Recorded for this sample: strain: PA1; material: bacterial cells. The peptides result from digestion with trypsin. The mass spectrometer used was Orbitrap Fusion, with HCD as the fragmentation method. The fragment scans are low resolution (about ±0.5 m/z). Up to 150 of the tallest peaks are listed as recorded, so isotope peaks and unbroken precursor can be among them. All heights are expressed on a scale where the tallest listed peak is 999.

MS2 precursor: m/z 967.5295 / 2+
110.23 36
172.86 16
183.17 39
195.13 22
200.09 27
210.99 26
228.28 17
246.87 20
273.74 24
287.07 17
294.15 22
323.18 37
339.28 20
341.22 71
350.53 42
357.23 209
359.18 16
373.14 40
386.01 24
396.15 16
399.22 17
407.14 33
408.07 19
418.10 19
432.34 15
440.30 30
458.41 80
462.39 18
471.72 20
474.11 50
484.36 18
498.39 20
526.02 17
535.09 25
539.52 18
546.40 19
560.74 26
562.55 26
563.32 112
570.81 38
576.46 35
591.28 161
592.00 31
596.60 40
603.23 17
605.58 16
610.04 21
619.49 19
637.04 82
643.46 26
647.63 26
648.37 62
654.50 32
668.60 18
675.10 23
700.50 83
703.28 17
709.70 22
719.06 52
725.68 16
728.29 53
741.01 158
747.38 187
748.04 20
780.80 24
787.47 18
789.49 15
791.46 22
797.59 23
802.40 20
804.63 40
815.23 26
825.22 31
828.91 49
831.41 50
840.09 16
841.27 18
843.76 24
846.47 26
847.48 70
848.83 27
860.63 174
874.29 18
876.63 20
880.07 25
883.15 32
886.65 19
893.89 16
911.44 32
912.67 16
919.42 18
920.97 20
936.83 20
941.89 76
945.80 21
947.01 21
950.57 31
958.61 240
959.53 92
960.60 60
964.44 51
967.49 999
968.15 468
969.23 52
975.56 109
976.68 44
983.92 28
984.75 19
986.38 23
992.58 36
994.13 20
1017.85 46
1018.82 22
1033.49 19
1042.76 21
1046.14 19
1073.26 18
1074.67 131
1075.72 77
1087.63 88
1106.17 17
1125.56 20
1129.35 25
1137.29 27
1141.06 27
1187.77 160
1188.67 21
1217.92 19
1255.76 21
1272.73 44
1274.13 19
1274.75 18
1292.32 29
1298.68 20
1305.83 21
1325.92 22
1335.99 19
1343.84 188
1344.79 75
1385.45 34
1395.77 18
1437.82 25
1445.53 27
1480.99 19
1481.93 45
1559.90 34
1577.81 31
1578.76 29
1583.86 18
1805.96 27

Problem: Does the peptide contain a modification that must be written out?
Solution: Yes. What should be reported: cyclisation to pyroglutamate on the N-terminus.

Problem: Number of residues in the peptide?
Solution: A total of 19 residues.

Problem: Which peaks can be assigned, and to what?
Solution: [(958.61, "prec-H2O 2+"), (357.23, "y3"), (1343.84, "y13"), (747.38, "b8"), (860.63, "b9"), (591.28, "b6"), (1187.77, "y11"), (741.01, "y14 2+"), (1074.67, "y10"), (563.32, "a6"), (975.56, "y9"), (1087.63, "b11"), (700.50, "y7"), (458.41, "y4"), (1075.72, "y10 M+1"), (1344.79, "y13 M+1"), (341.22, "b4"), (847.48, "y8"), (648.37, "b7"), (976.68, "y9 M+1"), (183.17, "b2"), (323.18, "b4-H2O"), (110.23, "Imm-H"), (1559.90, "b16-H2O"), (1577.81, "b16"), (440.30, "y4-H2O"), (1578.76, "b16 M+1"), (643.46, "y6"), (797.59, "y15 2+"), (1188.67, "y11 M+1"), (339.28, "y3-H2O"), (876.63, "y17 2+"), (1480.99, "y14"), (1274.75, "b13-NH3")]

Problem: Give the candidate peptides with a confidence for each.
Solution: (-17.03)-QAGTLHGVIVQFGGQTPLK, probability 99%

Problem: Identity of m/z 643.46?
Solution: Peak at m/z 643.46, assigned y6: the last 6 residues (GQTPLK), charge 1+.

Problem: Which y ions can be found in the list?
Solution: y3, y4, y6, y7, y8, y9, y10, y11, y13, y14, y15 and y17.

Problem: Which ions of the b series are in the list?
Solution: b2, b4, b6, b7, b8, b9, b11 and b16.

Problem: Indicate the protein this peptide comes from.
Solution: Carbamoyl phosphate synthase large chain (carB, A0AAX3WIG1), residues 695 to 713 (not unique: other genes encoding it, 1).